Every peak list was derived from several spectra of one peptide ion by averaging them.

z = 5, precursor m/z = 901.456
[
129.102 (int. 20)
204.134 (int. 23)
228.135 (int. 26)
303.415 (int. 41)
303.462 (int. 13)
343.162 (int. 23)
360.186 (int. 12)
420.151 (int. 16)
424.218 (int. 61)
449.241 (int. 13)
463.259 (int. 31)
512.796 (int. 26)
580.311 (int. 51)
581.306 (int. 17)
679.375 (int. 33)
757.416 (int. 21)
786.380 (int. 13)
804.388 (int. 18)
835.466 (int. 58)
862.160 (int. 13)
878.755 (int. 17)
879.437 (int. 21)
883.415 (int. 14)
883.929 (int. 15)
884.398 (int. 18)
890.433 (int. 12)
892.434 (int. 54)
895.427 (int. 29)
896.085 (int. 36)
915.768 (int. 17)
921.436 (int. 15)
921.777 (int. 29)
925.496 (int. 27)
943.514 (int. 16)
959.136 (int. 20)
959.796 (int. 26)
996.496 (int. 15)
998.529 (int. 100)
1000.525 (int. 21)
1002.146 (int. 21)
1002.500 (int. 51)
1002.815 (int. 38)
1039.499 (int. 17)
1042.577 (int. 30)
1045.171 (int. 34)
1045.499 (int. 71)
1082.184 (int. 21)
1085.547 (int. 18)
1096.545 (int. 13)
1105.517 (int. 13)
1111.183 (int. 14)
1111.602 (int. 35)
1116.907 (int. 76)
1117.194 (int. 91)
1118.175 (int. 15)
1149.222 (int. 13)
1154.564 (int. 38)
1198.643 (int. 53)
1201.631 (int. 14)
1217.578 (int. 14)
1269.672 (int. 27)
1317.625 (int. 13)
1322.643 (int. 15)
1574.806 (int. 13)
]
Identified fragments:
  129.102 y1-H2O
  204.134 y2
  449.241 y5
  463.259 b10-H2O++
  512.796 b11-H2O++
  757.416 b8
  878.755 y25+++
  921.436 y26+++
  921.777 y26+++ iso1
  925.496 b10-H2O
  943.514 b10
  959.136 y27+++
  1002.146 y28+++
  1042.577 b11
  1045.171 y29+++
  1045.499 y29+++ iso1
  1154.564 y32+++
  1317.625 y25++
Interpretation: KLTNAAASVSVISQEELQSSQYHDLAEALRSVEGVDVESGTGK (strong)
Mods: none
Elemental formula: C190H312N54O72
Calculated monoisotopic mass: 4502.2413 Da
Share of listed intensity explained: 26%
Residues whose order the peaks leave open: K1-S8, V9-S10, I12-Q14, S19-E38, S39-T41, G42-K43

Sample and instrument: The sample material stems from Escherichia coli. The spectra were recorded with HCD fragmentation.